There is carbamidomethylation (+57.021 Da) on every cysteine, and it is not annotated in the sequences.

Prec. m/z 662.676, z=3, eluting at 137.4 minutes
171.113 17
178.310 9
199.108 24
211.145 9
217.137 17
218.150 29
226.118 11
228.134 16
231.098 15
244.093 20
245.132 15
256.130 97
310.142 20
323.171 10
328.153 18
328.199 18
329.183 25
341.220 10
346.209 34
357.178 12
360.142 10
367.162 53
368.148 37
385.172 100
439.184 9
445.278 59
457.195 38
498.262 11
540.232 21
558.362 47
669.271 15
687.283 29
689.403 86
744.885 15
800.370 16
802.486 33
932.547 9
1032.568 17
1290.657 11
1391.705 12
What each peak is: y2 218.150; y3 346.209; y4 445.278; y5 558.362; y6 689.403; y7 802.486; y9 1032.568; y11 1290.657; y12 1391.705; y13++ 744.885; b2 256.130; b3 385.172; b4 498.262; y3-H2O 328.199; y3-NH3 329.183; b3-H2O 367.162; b3-NH3 368.148; a2 228.134; a3 357.178; internal PT-CO 171.113; internal PT 199.108; internal LP 211.145; internal IM-CO 217.137; internal TE 231.098; internal NE 244.093; internal IM 245.132; internal PTE-H2O 310.142; internal PTE 328.153; internal IVQ 341.220; internal TEE 360.142; internal PTEE 457.195; internal PTEETE 687.283
Match: (+27.99)-INELPTEETEIMIVQAK (prob. 0.75)

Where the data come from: Organism: Homo sapiens. The enzyme used for digestion was trypsin. The measurements used Orbitrap Fusion Lumos as the mass spectrometer and HCD for fragmentation.